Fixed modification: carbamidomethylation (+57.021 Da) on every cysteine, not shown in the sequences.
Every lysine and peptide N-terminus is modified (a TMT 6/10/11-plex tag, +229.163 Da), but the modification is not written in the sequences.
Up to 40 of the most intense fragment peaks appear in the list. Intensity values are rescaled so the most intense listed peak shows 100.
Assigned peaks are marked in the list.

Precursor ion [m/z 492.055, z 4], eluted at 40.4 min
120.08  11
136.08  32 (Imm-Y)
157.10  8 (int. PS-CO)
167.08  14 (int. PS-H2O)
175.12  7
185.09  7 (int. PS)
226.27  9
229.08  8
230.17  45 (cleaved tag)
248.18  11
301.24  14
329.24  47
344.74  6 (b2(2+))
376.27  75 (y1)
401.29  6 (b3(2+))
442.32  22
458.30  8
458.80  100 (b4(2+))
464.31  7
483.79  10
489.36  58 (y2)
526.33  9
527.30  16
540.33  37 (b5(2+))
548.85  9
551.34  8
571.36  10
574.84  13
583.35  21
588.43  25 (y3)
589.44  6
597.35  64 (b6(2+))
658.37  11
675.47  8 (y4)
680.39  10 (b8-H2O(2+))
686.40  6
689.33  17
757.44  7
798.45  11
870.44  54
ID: KTIDYNPSVIK
Confidence in the match: very high
Competing matches: n/a
Modifications: only the fixed ones
Bond coverage: 9 of 10
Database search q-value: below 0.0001
Taxon: Homo sapiens
Neutral mass: 1964.191 Da

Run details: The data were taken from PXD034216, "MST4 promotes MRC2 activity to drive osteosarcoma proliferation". Species: Homo sapiens. The sample: strain: SaOS-2; material: osteosarcoma cells; tmt mix: MST4 overexpression and empty vector control, three replicates each. The protein sample was treated with trypsin for digestion. Instrument = Orbitrap Fusion; fragmentation = HCD.